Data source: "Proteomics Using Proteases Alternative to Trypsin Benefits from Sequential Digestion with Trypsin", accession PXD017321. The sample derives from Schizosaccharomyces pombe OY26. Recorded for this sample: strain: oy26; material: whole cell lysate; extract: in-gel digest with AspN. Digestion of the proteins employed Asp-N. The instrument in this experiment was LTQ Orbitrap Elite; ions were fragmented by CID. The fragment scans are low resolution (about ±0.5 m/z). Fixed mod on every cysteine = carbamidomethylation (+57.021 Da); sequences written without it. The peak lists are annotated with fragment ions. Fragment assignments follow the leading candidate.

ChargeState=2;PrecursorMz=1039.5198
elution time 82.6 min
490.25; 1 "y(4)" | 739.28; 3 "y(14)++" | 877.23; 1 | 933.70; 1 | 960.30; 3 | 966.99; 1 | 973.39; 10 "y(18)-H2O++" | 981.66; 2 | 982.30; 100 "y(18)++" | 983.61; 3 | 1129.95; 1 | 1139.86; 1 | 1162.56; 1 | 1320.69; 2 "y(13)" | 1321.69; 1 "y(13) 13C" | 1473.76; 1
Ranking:
#1 DPIFERSASGVLTSQPMSR: 90%
Monoisotopic mass: 2077.0262 Da; Share of listed intensity explained: 88%; Cleavages seen: 4 of 18; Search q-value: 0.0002; Source protein: Uncharacterized ABC transporter ATP-binding protein C16H5.08c (SPBC16H5.08c, O42943); Taxon: Schizosaccharomyces pombe; Order not fixed by the main ion series: P2-E5, S7-Q15, P16-R19